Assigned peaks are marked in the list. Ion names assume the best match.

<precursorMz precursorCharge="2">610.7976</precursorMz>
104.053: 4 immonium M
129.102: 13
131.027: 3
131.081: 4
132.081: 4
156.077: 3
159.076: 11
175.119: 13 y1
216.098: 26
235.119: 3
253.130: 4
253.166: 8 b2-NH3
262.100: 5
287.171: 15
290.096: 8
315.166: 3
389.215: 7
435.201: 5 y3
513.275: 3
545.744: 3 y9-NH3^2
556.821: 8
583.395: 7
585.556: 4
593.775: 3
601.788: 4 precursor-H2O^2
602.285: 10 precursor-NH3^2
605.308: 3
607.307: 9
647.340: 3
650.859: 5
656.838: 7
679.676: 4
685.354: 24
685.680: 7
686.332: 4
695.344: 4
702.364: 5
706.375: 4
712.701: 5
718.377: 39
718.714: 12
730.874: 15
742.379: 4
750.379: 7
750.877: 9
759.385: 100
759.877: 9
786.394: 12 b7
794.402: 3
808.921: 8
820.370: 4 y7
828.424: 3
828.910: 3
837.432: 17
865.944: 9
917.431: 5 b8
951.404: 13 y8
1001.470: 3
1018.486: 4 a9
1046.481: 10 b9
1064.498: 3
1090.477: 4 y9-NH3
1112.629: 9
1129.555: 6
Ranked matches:
1. IRMANAEMER, 99%
Modified residues: none | Molecular formula: C48H85N17O16S2 | Theoretical neutral mass: 1219.5802 Da | Cleavages seen: 5 of 9 | Protein: Adenylosuccinate synthetase (purA, B2UPQ6) | Stretches of unproven order: I1-R2, A4-E7
Another precursor seems to contribute: TGGVGGCSTPGRVWKNQK, charge 3, m/z 611.31; its peaks: b2 159.076, b3 216.098, b4 315.166, y3 389.215, y9 1112.629

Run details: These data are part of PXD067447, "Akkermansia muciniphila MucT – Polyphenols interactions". Origin (species): Akkermansia muciniphila ATCC BAA-835. Proteolytic enzyme: trypsin. The fragmentation method was HCD, and the measurements were made on Orbitrap Exploris 480.